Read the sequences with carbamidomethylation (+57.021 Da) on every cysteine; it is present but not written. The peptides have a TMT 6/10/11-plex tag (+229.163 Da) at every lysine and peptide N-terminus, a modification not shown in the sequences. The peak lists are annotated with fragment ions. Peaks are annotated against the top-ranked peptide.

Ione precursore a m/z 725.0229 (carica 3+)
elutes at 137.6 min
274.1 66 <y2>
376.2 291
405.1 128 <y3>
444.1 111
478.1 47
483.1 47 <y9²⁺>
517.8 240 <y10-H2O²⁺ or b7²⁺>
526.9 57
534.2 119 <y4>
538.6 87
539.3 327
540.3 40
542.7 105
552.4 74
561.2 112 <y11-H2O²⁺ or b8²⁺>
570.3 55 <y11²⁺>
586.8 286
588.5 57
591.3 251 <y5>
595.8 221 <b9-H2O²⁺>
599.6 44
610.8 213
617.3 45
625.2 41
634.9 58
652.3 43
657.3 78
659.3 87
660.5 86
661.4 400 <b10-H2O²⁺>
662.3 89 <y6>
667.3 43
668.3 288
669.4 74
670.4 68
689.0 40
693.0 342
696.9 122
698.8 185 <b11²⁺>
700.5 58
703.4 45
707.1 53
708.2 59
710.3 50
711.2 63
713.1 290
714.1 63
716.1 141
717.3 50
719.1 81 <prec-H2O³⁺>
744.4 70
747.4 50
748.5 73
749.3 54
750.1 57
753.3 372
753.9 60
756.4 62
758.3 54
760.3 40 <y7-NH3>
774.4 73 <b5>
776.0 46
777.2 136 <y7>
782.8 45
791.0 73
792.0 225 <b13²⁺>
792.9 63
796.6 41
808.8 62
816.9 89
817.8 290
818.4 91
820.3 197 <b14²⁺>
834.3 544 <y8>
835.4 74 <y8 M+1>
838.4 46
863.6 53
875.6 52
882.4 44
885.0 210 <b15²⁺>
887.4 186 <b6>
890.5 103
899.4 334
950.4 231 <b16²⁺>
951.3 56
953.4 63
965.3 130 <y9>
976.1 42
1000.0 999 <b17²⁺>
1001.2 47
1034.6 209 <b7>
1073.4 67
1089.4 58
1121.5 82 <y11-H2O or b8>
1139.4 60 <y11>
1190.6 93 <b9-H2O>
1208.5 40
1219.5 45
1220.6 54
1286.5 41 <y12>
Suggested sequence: TVTENIFSSMGDAGEMVR
Certainty: very strong
Modifications: only the fixed ones; Elemental formula: C88[13C]4H150N23[15N]O32S2; Calculated monoisotopic mass: 2172.0394 Da; Bonds covered: 12 of 17; From protein: Talin-1 (TLN1, Q9Y490); Location: 807-824; Species: Homo sapiens; Observed mass: 2172.047 Da

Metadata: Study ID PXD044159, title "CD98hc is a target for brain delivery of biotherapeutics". The specimen is from Homo sapiens. Digestion enzyme: trypsin. Precursors were fragmented using CID; instrument: Orbitrap Fusion. Low-resolution MS/MS; allow 0.5 m/z on fragment masses.